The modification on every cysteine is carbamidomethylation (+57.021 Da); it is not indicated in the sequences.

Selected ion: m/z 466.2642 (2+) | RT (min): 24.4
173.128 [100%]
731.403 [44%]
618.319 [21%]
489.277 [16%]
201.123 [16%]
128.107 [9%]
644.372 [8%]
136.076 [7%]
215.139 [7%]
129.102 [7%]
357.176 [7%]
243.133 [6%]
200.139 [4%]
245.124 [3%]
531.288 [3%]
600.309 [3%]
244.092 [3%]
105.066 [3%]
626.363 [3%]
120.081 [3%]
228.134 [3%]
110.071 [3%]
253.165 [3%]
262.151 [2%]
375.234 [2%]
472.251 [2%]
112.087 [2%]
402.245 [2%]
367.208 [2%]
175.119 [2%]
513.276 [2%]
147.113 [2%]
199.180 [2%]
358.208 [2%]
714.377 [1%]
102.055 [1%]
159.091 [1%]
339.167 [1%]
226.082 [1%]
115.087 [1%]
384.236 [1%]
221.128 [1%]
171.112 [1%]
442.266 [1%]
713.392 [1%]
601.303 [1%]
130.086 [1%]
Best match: SILENLRS
Certainty: confident
Other possibilities: none in contention
Modified residues: none | Error: +0.4 ppm | Bonds covered: 5 of 7 | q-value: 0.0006 | Termini: one end was not made by the enzyme
Ions assigned: 173.13 (a2), 731.40 (y6), 618.32 (y5), 489.28 (y4), 201.12 (b2), 215.14 (internal LE-CO), 357.18 (internal LEN), 243.13 (internal LE), 200.14 (internal NL-CO), 245.12 (y2-NH3), 600.31 (y5-H2O), 244.09 (internal EN), 228.13 (internal NL), 262.15 (y2), 375.23 (y3), 472.25 (y4-NH3), 112.09 (immonium R-NH3), 513.28 (internal ENLR), 358.21 (y3-NH3), 714.38 (y6-NH3), 102.06 (immonium E), 339.17 (internal LEN-H2O), 226.08 (internal EN-H2O), 384.24 (internal NLR), 713.39 (y6-H2O)

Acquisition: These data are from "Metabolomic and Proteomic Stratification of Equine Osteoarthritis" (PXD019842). The sample analysed here came from Equus caballus. Conditions of this sample: material: synovial fluid; extract: ProteoMiner depleted. The digesting enzyme was trypsin. MS instrument: Q Exactive.